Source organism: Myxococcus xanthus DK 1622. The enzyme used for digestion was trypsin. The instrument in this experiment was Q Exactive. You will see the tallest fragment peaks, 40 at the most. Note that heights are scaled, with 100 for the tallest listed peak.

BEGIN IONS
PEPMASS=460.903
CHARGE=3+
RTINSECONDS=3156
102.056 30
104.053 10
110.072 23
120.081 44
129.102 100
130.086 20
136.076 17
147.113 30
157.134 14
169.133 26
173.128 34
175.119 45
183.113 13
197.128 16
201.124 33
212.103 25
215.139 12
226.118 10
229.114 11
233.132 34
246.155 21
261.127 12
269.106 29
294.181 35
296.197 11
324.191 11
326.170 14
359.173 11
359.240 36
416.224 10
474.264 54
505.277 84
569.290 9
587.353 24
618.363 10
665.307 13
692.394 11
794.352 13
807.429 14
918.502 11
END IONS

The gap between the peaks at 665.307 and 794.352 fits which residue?
The match is glutamate (E): gap 129.045, residue mass 129.043.

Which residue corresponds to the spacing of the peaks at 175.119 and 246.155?
Gap of 71.036 observed, consistent with residue mass 71.037 for alanine (A).

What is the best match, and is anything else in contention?
MHPLDAELDIAR - high

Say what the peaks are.
m/z 474.264: y4
m/z 175.119: y1
m/z 359.240: y3
m/z 294.181: y5²⁺
m/z 102.056: Imm-E
m/z 269.106: b2
m/z 587.353: y5
m/z 110.072: Imm-H
m/z 246.155: y2
m/z 326.170: internal PLD
m/z 665.307: b6
m/z 794.352: b7
m/z 104.053: Imm-M

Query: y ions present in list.
y1, y2, y3, y4 and y5.